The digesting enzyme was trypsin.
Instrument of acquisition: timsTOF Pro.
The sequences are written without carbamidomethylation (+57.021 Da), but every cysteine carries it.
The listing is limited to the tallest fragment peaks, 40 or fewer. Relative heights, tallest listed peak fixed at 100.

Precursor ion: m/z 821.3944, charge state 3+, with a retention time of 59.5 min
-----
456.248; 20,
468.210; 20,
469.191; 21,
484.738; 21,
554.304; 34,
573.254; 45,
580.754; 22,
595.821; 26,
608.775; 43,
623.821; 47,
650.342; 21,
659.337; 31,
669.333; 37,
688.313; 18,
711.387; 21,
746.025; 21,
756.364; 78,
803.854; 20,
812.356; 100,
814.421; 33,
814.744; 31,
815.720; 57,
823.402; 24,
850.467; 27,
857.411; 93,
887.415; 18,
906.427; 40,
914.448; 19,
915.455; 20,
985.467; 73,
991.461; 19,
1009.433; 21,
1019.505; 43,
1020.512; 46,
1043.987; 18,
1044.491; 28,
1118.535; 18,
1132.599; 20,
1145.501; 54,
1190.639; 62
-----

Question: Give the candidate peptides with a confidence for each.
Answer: DLFADKDTILNACQTSDEIHR - 99%

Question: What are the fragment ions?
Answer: 554.304 is y4, 573.254 is y9++, 608.775 is y10++, 623.821 is b11++, 659.337 is b12++, 669.333 is y5, 756.364 is y6, 815.720 is p-NH3+++, 857.411 is y7, 906.427 is b8, 985.467 is y8, 1019.505 is b9, 1020.512 is b9 isotope, 1043.987 is y18++, 1044.491 is y18++ isotope, 1132.599 is b10, 1145.501 is y9

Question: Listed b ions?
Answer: b8, b9, b10, b11 and b12.

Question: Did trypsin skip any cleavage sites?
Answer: 1, after K6.

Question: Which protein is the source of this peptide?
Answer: Dynein regulatory complex subunit 3 (XAT740_LOCUS35193, A0A815MAU0, Adineta ricciae), residues 441 to 461 (shared; other genes: 9).

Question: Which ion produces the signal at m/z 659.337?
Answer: At m/z 659.337 the ion is b12++, which denotes the first 12 residues (DLFADKDTILNA), charge 2+.